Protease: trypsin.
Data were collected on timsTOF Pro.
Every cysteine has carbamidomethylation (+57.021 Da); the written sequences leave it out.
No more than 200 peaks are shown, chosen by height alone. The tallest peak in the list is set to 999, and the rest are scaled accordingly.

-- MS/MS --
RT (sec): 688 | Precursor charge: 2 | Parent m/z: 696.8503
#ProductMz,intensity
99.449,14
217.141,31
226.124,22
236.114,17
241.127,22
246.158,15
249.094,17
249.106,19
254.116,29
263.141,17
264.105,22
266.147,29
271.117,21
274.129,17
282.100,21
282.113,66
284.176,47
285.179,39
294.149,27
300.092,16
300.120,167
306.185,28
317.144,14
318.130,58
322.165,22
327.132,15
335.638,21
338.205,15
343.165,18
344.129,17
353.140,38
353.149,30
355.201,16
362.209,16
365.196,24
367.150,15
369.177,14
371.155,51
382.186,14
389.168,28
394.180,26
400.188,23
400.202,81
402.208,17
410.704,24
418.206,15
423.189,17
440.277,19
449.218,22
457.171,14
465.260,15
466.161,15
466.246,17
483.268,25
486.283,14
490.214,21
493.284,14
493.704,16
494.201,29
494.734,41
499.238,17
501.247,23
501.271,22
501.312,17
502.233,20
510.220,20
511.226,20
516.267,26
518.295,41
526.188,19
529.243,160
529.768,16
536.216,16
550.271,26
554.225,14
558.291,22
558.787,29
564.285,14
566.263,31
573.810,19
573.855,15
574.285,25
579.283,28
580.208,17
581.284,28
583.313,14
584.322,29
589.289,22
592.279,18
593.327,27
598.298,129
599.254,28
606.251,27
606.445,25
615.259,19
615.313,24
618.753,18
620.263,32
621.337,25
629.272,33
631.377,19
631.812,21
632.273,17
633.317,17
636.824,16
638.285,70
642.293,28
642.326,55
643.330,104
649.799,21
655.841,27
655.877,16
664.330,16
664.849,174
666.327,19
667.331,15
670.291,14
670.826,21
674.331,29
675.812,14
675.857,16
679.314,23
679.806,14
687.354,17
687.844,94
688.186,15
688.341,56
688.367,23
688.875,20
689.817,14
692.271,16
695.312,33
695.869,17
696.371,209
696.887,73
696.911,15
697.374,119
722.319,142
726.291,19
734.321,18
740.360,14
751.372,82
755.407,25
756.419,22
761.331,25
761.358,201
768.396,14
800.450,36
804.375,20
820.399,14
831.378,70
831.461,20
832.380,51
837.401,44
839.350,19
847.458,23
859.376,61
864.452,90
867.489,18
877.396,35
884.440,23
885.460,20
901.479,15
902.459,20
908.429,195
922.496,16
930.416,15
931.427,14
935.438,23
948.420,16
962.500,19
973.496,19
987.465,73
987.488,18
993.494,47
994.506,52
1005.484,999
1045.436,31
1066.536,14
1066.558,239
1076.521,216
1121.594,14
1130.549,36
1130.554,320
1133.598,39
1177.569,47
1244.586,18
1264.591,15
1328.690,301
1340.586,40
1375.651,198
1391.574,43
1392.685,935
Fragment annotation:
| m/z | ion |
|---|---|
| 294.149 | y2 +M(ox)K |
| 423.189 | y3 +E |
| 510.220 | y4 +S |
| 638.285 | y5 +Q |
| 751.372 | y6 +I |
| 864.452 | y7 +L |
| 993.494 | y8 +E |
| 1130.549 | y9 +H |
| 615.313 | y10(2+) +V |
| 263.141 | b2 +YV |
| 400.202 | b3 +H |
| 529.243 | b4 +E |
| 642.326 | b5 +L |
| 755.407 | b6 +I |
| 550.271 | b9(2+) +QSE |
| 574.285 | y5-CH4SO |
| 620.263 | y5-H2O |
| 800.450 | y7-CH4SO |
| 1066.558 | y9-CH4SO |
| 583.313 | y10-CH4SO(2+) |
| 382.186 | b3-H2O |
| 501.247 | a4 |
| 664.849 | parent-CH4SO(2+) |
| 687.844 | parent-H2O(2+) |
| 1392.685 | parent |
| 688.341 | parent-H2O(2+) isotope |
| 994.506 | y8 isotope |
Matches:
* YVHELIQSEM(ox)K - high, 90%
Elemental formula: C61H97N15O20S; Calculated monoisotopic mass: 1391.6755 Da; Mass error: +7.6 ppm; Matched intensity: 26%; Bond coverage: 9 of 10